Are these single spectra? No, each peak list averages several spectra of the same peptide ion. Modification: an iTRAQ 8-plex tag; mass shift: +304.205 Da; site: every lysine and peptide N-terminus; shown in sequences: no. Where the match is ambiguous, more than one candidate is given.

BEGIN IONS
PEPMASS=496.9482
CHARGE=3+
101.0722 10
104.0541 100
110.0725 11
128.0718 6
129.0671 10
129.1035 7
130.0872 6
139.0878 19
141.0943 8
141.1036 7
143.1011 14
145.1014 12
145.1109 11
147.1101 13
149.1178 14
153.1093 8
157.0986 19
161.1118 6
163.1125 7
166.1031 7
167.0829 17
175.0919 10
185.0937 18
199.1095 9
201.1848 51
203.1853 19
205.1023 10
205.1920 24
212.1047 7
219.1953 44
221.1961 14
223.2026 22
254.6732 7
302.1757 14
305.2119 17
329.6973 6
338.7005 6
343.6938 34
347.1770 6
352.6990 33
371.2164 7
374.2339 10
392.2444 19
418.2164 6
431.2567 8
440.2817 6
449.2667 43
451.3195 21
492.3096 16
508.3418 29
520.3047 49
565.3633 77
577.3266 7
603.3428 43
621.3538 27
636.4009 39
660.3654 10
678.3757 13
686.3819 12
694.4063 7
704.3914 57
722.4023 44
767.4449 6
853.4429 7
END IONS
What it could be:
1. SGATTMAGGK [99%]
Mods: only the fixed ones
Molecular formula: C48[13C]14H109N17[15N]2O20S
Calculated monoisotopic mass: 1487.8227 Da
Matched intensity: 52%
Source protein: Glycerol dehydrogenase (gldA, P0A9S5)
Organism: Escherichia coli
Order taken from the database: none
Peaks accounted for: {"int. GA-CO": 101.07, "immonium M": 104.05, "int. GA": 129.07, "y2++": 254.67, "intact tag": 305.21, "b1+": 392.24, "b2-H2O+": 431.26, "b2+": 449.27, "y1+": 451.32, "a3+": 492.31, "y2+": 508.34, "b3+": 520.30, "y3+": 565.36, "b4-H2O+": 603.34, "b4+": 621.35, "y4+": 636.40, "a5+": 694.41, "b5-H2O+": 704.39, "b5+": 722.40, "y5+": 767.44, "b6+": 853.44}

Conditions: Sample: Escherichia coli. Acquired with HCD fragmentation.